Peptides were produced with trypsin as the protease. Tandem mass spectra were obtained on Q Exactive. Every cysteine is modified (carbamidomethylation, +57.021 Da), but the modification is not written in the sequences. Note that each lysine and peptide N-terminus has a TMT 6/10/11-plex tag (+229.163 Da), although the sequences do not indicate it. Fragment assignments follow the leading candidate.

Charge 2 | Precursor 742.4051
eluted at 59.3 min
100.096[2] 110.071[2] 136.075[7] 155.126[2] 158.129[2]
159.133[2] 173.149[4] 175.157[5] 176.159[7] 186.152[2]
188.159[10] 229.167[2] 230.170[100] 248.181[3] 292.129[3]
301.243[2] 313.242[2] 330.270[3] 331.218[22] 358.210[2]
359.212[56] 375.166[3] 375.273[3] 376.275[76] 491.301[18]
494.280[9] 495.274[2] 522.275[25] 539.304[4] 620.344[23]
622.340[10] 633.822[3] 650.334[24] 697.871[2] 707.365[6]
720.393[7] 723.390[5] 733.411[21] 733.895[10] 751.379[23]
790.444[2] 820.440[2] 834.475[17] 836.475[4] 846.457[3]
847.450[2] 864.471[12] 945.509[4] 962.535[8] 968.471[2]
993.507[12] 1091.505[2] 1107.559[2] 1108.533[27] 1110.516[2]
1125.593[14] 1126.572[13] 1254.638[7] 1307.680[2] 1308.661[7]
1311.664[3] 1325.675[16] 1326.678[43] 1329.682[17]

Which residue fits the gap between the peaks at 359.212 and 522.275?
The match is tyrosine (Y): gap 163.063, residue mass 163.063.

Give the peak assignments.
136.075 (Y immonium), 230.170 (tag ion), 292.129 (YQ internal), 331.218 (a1), 358.210 (y4-H2O++), 359.212 (b1), 376.275 (y1), 491.301 (y2), 494.280 (a2), 522.275 (b2), 620.344 (y3), 622.340 (a3), 650.334 (b3), 723.390 (a4), 733.895 (p-NH3++), 751.379 (b4), 834.475 (y5), 836.475 (a5), 846.457 (b5-H2O), 864.471 (b5), 945.509 (y6-NH3), 962.535 (y6), 993.507 (b6), 1091.505 (b7-NH3), 1108.533 (b7), 1125.593 (y7)

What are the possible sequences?
EYQTIEDK, probability 99%

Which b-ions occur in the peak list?
b1, b2, b3, b4, b5, b6 and b7.

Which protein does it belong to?
Alpha-1-acid glycoprotein (ORM1, Q3SZR3), residues 83 to 90 (other genes whose proteins hold it: 1).

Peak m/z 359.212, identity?
The ion b1 accounts for m/z 359.212: the first residue (E), charge 1+.